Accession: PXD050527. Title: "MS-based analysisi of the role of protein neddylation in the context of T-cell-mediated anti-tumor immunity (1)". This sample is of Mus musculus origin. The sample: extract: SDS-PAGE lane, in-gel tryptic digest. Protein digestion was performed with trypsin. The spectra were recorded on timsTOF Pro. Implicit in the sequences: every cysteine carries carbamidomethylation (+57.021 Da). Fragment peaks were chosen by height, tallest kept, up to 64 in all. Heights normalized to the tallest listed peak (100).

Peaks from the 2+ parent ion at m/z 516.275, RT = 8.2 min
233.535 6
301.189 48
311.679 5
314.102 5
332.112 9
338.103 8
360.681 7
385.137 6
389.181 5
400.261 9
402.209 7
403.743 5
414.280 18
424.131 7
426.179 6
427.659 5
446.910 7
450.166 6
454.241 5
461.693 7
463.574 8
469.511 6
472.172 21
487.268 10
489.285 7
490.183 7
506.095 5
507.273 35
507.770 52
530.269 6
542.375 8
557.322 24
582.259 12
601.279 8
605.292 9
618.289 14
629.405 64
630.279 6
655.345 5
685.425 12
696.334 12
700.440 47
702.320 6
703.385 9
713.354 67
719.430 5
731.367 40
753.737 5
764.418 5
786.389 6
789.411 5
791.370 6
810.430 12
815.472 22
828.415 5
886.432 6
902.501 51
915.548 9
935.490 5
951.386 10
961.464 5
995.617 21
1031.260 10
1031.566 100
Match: ESDASKIPGK
Conf.: almost certain, 99%
Modified residues: none
Share of listed intensity explained: 54%
Backbone bonds with an ion: 8 of 9
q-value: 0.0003
Neutral mass: 1030.535 Da
Stretches of unproven order: G9-K10
Ion assignments: 301.189 [y3]; 314.102 [b3-H2O]; 332.112 [b3]; 385.137 [b4-H2O]; 400.261 [int(ASKI)]; 414.280 [y4]; 472.172 [b5-H2O]; 490.183 [b5]; 507.273 [precursor-H2O++]; 507.770 [precursor-NH3++]; 542.375 [y5]; 618.289 [b6]; 629.405 [y6]; 700.440 [y7]; 713.354 [b7-H2O]; 731.367 [b7]; 815.472 [y8]; 828.415 [b8]; 902.501 [y9]